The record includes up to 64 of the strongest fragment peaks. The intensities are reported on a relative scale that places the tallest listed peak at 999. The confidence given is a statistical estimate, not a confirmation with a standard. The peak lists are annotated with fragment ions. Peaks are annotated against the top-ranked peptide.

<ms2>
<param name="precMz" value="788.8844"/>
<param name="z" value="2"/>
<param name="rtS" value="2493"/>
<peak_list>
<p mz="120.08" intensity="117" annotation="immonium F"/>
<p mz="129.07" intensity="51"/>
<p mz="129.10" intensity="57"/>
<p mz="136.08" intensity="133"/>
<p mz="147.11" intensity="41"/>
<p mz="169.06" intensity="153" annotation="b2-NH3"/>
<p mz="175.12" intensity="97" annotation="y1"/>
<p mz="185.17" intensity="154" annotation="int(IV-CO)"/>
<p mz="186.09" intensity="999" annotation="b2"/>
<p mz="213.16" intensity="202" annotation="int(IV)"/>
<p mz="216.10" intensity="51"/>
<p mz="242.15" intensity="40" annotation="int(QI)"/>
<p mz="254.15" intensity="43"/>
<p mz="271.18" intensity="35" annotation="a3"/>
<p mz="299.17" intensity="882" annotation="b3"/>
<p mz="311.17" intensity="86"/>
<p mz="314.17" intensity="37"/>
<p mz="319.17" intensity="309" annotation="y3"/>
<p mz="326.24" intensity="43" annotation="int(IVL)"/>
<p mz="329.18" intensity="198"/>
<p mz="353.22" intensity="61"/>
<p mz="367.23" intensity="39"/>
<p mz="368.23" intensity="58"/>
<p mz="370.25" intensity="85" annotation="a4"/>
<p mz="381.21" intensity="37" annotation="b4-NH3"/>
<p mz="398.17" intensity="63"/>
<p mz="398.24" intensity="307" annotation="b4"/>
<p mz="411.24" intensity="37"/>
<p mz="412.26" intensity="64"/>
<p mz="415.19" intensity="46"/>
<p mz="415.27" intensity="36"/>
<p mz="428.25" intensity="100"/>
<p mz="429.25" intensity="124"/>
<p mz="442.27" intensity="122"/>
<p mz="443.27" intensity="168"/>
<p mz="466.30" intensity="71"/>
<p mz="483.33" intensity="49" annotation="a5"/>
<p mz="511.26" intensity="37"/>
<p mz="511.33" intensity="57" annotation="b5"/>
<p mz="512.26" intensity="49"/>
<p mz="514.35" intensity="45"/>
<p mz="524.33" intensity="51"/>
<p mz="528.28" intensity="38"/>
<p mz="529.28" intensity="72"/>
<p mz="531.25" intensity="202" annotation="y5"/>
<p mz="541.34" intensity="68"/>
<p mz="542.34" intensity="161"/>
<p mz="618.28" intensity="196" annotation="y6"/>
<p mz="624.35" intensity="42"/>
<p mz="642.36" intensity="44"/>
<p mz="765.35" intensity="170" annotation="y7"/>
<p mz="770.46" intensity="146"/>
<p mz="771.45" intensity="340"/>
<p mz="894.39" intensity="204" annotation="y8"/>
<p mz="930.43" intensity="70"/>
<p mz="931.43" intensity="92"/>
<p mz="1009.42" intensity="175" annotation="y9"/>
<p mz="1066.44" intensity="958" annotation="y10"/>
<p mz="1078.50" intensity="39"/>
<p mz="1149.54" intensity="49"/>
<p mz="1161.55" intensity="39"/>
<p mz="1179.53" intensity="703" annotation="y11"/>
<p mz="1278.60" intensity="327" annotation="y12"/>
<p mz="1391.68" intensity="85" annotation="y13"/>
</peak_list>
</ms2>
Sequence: GQIVLGDEFSPDGSR
Probability correct: 99%
Calculated monoisotopic mass: 1575.7529 Da | Precursor error: +0.9 ppm | Intensity explained: 68% | Species: Photorhabdus laumondii | Order taken from the database: G1-Q2, P11-D12, G13-S14

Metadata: organism=Photorhabdus laumondii. The digest was prepared with trypsin. Spectrometer: Q Exactive.